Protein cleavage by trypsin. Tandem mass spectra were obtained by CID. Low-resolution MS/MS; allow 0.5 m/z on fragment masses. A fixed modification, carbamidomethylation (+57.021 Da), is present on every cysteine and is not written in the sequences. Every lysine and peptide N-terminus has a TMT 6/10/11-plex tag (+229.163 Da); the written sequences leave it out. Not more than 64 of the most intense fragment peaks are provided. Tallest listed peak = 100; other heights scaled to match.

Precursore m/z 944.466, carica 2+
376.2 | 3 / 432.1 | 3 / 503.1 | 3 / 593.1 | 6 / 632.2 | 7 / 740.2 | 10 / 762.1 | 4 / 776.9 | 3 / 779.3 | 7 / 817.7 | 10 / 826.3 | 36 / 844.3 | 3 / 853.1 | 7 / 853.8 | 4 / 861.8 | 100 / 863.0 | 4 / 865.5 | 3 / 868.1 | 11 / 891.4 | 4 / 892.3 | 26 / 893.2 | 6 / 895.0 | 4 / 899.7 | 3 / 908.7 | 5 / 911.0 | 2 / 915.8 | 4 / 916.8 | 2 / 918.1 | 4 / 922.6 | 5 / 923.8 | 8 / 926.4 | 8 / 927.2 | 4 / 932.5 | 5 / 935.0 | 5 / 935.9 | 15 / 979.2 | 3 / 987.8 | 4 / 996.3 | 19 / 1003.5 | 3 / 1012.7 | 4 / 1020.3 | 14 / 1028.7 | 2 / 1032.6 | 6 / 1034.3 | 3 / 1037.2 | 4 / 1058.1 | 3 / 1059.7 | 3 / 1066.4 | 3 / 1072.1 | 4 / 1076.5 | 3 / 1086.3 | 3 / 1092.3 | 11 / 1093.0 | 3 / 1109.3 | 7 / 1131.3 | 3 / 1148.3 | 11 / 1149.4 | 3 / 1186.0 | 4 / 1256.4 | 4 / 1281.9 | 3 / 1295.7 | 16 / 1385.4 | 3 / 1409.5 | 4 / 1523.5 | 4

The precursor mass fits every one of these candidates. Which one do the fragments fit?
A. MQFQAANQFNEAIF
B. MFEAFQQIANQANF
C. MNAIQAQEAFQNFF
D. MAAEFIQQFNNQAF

The answer is MAAEFIQQFNNQAF, option D. The matched b and y ions number 7 for A, 4 for B, 0 for C and 17 for D.

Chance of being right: 99%
Peak identities:
593.1,y5
740.2,y6
868.1,y7
996.3,y8
1109.3,y9
1256.4,y10
1385.4,y11
432.1,b2
503.1,b3
632.2,b4
779.3,b5
892.3,b6
1020.3,b7
1148.3,b8
1295.7,b9
1409.5,b10
1523.5,b11
1092.3,y9-NH3
1003.5,b7-NH3
1131.3,b8-NH3
893.2,b6 iso1
1149.4,b8 iso1